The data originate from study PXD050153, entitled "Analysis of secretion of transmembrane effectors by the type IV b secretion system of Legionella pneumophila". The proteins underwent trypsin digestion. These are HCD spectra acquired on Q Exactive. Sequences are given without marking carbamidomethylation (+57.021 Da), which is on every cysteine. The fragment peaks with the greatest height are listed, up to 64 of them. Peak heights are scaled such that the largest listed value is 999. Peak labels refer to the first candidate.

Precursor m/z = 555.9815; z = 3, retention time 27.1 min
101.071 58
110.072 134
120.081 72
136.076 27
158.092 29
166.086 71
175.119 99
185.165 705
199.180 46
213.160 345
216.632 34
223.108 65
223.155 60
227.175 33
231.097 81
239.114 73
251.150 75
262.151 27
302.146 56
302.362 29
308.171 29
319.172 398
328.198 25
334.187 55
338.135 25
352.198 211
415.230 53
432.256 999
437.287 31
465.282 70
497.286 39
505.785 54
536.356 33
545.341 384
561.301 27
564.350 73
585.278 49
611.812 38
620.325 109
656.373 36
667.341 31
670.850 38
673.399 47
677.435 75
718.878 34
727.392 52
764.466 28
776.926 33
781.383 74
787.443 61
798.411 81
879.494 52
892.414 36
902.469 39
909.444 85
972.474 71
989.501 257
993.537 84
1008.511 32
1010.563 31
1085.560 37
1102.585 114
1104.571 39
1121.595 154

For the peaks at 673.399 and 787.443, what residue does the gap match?
The difference is 114.044, which corresponds to asparagine (N), residue mass 114.043.

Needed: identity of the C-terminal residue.
The residue is arginine (R).

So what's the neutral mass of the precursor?
1664.923 Da, where the mass equals 3 times (m/z − 1.00728).

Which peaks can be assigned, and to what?
y1 +R (175.119) | y2 +S (262.151) | y3 +G (319.172) | y4 +I (432.256) | y4^2+ (216.632) | y5 +I (545.341) | y6 +Q (673.399) | y7 +N (787.443) | y8 +D (902.469) | y9 +S (989.501) | y10 +I (1102.585) | y11^2+ +H (620.325) | y12^2+ +T (670.850) | y13^2+ +L (727.392) | y14^2+ +V (776.926) | b2 +IV (213.160) | b5 +LTH (564.350) | b6 +I (677.435) | b7 +S (764.466) | b8 +D (879.494) | b9 +N (993.537) | b10 +Q (1121.595) | b10^2+ (561.301) | y1-NH3 (158.092) | y3-NH3 (302.146) | y4-NH3 (415.230) | y6-NH3 (656.373) | y6-H2O^2+ (328.198) | y9-NH3 (972.474) | y10-NH3 (1085.560) | y11-NH3^2+ (611.812) | y13-NH3^2+ (718.878) | b10-NH3 (1104.571) | a2 (185.165) | a5 (536.356) | II-CO internal (199.180) | HI-CO internal (223.155) | II internal (227.175) | TH internal (239.114) | HI internal (251.150) | LTH-H2O internal (334.187) | LTH internal (352.198) | LTHI internal (465.282) | imm(Q) (101.071) | imm(H) (110.072)

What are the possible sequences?
IVLTHISDNQIIGSR
Confidence: 99%
Competing matches: none close

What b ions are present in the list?
b2, b5, b6, b7, b8, b9 and b10.

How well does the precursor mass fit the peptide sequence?
We calculate m/z 555.9809, so the error is +1.0 ppm.